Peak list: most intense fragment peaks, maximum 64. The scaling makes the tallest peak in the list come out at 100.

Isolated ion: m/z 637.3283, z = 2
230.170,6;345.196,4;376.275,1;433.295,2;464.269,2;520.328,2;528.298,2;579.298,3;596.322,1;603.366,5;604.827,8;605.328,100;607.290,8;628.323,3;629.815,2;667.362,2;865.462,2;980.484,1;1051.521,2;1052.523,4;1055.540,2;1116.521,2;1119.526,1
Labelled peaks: 376.28 -> y1 +K[TMT6plex], 433.30 -> y2 +G, 520.33 -> y3 +S, 667.36 -> y4 +M[Oxidation], 345.20 -> b1 +[TMT6plex]-D, 607.29 -> b3 +FD, 603.37 -> y4-64, 865.46 -> y6-64, 464.27 -> a2, 579.30 -> a3, 605.33 -> precursor-64(2+), 628.32 -> precursor-18(2+), 230.17 -> intact tag
Interpretation: [TMT6plex]-DFDM[Oxidation]SGK[TMT6plex] (0.99)
Modifications: a TMT 6/10/11-plex tag on the N-terminus, oxidation on M4 and a TMT 6/10/11-plex tag on K7; Chemical formula: C49[13C]8H90N10[15N]2O18S; Mass error: -0.4 ppm; Backbone bonds with an ion: 5 of 6; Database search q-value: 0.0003; Source protein: inorganic diphosphatase (DQK91_20870, A0A6M4XCM7); Observed mass: 1272.642 Da

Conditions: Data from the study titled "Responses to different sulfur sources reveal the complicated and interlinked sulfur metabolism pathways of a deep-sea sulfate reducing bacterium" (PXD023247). The sample was sourced from Oceanidesulfovibrio marinus. Conditions of this sample: run type: fraction series; strain: CS1; material: cells. Protease for the digest: trypsin. Fragmentation by HCD; spectra measured on Q Exactive Plus.